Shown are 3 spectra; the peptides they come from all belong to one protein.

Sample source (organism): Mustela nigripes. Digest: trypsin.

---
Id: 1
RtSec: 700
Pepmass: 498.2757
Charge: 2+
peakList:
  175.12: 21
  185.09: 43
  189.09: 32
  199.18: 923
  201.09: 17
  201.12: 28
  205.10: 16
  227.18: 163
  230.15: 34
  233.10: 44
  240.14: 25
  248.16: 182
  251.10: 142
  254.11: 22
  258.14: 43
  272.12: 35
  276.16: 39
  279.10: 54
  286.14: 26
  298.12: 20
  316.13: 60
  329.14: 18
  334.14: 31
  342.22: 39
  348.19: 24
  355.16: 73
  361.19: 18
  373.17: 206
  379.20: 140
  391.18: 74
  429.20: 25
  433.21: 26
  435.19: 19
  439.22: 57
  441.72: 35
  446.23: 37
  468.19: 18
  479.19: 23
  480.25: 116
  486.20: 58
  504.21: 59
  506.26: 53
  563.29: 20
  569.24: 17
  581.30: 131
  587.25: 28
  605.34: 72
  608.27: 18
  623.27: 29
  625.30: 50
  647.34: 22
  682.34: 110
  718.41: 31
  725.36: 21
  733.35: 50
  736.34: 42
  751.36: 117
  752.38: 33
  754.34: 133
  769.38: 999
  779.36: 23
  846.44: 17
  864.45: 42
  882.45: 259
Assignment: IISTTTMTK [99%]
Assigned peaks: [(248.16, "y2"), (379.20, "y3"), (480.25, "y4"), (581.30, "y5"), (682.34, "y6"), (769.38, "y7"), (882.45, "y8"), (227.18, "b2"), (230.15, "y2-H2O"), (361.19, "y3-H2O"), (563.29, "y5-H2O"), (751.36, "y7-H2O"), (864.45, "y8-H2O"), (199.18, "a2"), (189.09, "internal-ST"), (201.12, "internal-IS"), (205.10, "internal-TM-CO"), (233.10, "internal-TM"), (334.14, "internal-TTM"), (391.18, "internal-STTT"), (435.19, "internal-TTTM")]

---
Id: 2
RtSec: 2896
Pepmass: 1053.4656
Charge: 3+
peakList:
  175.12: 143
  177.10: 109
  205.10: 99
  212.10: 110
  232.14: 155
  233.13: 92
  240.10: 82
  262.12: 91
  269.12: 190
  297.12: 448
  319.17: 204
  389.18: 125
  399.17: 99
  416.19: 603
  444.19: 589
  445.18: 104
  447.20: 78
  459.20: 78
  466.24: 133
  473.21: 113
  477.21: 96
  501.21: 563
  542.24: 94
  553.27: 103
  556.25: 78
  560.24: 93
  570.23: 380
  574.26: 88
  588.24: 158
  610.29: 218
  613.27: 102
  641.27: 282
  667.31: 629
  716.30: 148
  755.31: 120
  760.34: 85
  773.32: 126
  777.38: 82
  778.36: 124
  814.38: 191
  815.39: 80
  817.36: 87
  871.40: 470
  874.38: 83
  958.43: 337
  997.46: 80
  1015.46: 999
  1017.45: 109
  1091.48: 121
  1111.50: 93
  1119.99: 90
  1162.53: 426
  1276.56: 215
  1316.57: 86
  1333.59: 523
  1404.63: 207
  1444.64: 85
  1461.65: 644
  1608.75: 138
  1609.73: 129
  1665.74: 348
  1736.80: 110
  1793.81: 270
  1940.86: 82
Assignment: [-17.0265]-QGAGFGSAGGFGPGSFGAGFGAGNFGSGFGGSFSGR [99%]
Assigned peaks: [(175.12, "y1"), (232.14, "y2"), (319.17, "y3"), (466.24, "y4"), (553.27, "y5"), (610.29, "y6"), (667.31, "y7"), (814.38, "y8"), (871.40, "y9"), (958.43, "y10"), (1015.46, "y11"), (1162.53, "y12"), (1276.56, "y13"), (1333.59, "y14"), (1404.63, "y15"), (1461.65, "y16"), (1665.74, "y18"), (1793.81, "y20"), (1940.86, "y21"), (1091.48, "y24++"), (1119.99, "y25++"), (240.10, "b3"), (297.12, "b4"), (444.19, "b5"), (501.21, "b6"), (588.24, "b7"), (716.30, "b9"), (773.32, "b10"), (997.46, "y11-H2O"), (1316.57, "y14-NH3"), (1444.64, "y16-NH3"), (1111.50, "y25-NH3++"), (570.23, "b7-H2O"), (641.27, "b8-H2O"), (755.31, "b10-H2O"), (212.10, "a3"), (269.12, "a4"), (416.19, "a5"), (473.21, "a6"), (560.24, "a7"), (177.10, "internal-GF-CO"), (205.10, "internal-GF"), (262.12, "internal-NF"), (389.18, "internal-PGSF")]

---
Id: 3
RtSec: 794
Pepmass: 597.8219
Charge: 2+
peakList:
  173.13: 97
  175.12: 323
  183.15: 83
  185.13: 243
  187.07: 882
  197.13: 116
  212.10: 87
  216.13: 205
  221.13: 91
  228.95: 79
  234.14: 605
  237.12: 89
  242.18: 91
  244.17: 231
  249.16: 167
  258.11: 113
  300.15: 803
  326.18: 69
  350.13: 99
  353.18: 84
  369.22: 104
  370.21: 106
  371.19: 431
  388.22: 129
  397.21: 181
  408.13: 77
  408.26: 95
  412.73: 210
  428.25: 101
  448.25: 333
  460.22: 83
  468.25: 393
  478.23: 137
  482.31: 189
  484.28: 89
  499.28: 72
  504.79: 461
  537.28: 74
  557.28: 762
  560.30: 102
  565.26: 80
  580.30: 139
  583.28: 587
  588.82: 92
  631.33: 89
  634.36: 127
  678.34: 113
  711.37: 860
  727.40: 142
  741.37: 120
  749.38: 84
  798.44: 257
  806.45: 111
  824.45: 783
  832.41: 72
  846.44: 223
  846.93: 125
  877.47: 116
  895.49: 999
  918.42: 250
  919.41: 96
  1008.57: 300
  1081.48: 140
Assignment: GELALKDAYSK [99%]
Assigned peaks: [(234.14, "y2"), (397.21, "y3"), (468.25, "y4"), (583.28, "y5"), (711.37, "y6"), (824.45, "y7"), (412.73, "y7++"), (895.49, "y8"), (448.25, "y8++"), (1008.57, "y9"), (504.79, "y9++"), (187.07, "b2"), (300.15, "b3"), (371.19, "b4"), (727.40, "b7"), (798.44, "b8"), (216.13, "y2-H2O"), (565.26, "y5-H2O"), (806.45, "y7-H2O"), (877.47, "y8-H2O"), (560.30, "y10-H2O++"), (353.18, "b4-H2O"), (588.82, "precursor-H2O++"), (185.13, "internal-LA"), (242.18, "internal-LK"), (350.13, "internal-DAY"), (478.23, "internal-KDAY")]

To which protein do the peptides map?
Keratin 4 (KRT4, M3Y5M4, Mustela putorius).

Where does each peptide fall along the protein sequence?
QGAGFGSAGGFGPGSFGAGFGAGNFGSGFGGSFSGR (70-105), GELALKDAYSK (399-409), IISTTTMTK (519-527).

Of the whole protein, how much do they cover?
56 of 531 residues; coverage 11%.